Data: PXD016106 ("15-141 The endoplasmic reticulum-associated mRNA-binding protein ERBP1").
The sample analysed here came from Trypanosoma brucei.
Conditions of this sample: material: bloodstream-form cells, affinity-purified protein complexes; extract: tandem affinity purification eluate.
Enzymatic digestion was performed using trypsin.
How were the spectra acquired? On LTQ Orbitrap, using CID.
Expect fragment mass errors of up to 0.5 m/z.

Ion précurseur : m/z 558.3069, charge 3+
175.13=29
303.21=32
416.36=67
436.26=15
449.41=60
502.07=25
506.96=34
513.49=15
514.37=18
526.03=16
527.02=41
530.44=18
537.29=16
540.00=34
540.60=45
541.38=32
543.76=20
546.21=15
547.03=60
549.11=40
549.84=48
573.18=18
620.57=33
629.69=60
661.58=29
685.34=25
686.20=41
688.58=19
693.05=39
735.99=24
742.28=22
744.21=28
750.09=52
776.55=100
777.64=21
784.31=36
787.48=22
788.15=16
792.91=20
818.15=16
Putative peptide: VSDKIQLLDNMLQR - 0.99
PTMs: none
Formula: C71H125N21O23S
Theoretical neutral mass: 1671.8978 Da
Mass error: +0.6 ppm
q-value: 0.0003
Precursor neutral mass: 1671.899 Da
Stretches of unproven order: D3-Q6, N10-M11
Peak annotations: y1 175.13, y2 303.21, y3 416.36, y7-H2O++ 436.26, b8++ 449.41, y8++ 502.07, b9++ 506.96, b11++ 629.69, y5 661.58, b12++ or y11++ 686.20, y12++ 744.21, b13++ 750.09, y6 776.55, y6 isotope 777.64, b7 784.31, y13++ 787.48